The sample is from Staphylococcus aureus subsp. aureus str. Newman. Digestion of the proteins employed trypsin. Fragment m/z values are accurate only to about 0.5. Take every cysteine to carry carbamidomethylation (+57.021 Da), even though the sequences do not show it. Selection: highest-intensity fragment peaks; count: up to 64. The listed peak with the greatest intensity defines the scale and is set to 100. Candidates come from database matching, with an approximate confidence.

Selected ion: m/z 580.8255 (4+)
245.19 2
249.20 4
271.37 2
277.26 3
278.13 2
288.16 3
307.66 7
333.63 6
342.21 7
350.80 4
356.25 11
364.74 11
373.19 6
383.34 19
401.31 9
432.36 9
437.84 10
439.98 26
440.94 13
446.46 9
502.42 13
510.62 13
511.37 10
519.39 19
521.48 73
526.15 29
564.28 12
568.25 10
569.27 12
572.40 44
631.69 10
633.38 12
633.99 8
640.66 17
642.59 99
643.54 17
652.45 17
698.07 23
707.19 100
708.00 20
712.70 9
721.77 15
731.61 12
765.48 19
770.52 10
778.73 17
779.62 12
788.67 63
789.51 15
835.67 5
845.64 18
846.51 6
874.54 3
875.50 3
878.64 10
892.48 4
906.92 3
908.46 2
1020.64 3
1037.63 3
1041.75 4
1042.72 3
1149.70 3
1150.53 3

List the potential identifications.
KKFNLNYEEIYILNHILR (0.99)

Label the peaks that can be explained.
288.16 y2 +LR | 401.31 y3 +I | 652.45 y5 +NH | 765.48 y6 +L | 878.64 y7 +I | 439.98 y7++ | 1041.75 y8 +Y | 521.48 y8++ | 642.59 y10++ +EI | 707.19 y11++ +E | 788.67 y12++ +Y | 526.15 y12+++ | 845.64 y13++ +N | 564.28 y13+++ | 731.61 y17+++ | 373.19 b6++ | 908.46 b7 +Y | 1037.63 b8 +E | 721.77 b11++ +EIY | 778.73 b12++ +I | 698.07 y11-H2O++ | 1020.64 b8-NH3 | 383.34 y3-H2O or y6++ | 519.39 b8++ or b12+++ | 640.66 b10++ or b15+++ | 1042.72 y8 isotope

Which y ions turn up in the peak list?
y2, y3, y5, y6, y7, y8, y10, y11, y12, y13 and y17.

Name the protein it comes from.
HTH-type transcriptional regulator SarR (sarR, Q7A2M3), residues 26 to 43.

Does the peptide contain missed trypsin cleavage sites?
2 skipped, after K1 and K2.

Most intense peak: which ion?
m/z 707.19 is y11++: the last 11 residues (EEIYILNHILR), charge 2+.